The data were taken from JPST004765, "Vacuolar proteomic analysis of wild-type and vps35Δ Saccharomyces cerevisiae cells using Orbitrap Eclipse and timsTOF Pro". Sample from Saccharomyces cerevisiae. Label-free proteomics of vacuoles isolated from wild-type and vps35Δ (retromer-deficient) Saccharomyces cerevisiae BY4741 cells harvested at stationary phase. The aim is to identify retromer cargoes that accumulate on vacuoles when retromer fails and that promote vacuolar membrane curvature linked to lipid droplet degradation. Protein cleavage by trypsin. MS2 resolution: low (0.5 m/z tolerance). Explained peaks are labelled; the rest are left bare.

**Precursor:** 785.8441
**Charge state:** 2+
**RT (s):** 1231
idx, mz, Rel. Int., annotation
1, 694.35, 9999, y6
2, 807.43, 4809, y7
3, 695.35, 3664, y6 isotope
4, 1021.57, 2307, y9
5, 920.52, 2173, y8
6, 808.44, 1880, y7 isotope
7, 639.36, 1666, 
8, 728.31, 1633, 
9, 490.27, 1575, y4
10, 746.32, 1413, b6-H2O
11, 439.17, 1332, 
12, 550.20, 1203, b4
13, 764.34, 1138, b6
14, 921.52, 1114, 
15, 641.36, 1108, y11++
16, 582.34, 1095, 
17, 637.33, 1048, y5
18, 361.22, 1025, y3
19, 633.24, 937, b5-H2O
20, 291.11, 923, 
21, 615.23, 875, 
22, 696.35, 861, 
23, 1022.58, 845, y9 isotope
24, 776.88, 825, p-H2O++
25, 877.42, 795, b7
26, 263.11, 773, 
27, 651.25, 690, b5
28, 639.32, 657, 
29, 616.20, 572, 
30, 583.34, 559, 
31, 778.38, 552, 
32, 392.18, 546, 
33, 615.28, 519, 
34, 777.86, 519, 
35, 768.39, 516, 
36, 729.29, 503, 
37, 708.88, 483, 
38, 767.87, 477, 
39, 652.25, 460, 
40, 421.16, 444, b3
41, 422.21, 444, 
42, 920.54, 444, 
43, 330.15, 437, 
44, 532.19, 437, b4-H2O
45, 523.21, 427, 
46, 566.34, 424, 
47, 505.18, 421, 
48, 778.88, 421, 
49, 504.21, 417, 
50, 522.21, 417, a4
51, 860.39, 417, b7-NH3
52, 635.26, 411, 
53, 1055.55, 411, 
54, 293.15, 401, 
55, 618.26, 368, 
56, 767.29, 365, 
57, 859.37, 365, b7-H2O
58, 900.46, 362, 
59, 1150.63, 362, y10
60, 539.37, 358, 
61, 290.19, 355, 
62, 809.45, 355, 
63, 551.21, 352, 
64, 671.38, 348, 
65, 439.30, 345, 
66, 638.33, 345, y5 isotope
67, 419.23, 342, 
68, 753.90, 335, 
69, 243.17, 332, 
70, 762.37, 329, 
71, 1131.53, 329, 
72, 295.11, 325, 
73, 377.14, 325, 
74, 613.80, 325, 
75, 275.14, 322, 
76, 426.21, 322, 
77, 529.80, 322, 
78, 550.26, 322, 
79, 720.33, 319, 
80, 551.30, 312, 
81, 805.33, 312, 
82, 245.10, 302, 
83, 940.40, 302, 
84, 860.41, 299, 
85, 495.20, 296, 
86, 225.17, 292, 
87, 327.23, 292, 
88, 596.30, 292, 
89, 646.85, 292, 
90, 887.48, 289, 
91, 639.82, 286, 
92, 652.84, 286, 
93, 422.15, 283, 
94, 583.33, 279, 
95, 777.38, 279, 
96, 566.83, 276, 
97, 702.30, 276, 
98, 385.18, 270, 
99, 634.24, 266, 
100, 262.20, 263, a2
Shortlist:
  EC[Carbamidomethyl]MQ[Deamidated]TLLGFEADR (confidence 95%)
Modified residues: carbamidomethylation on C2 and deamidation on Q4; Molecular formula: C65H103N17O24S2; Precursor error: -4.3 ppm; Cleavages seen: 9 of 12; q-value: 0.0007; Organism: Saccharomyces cerevisiae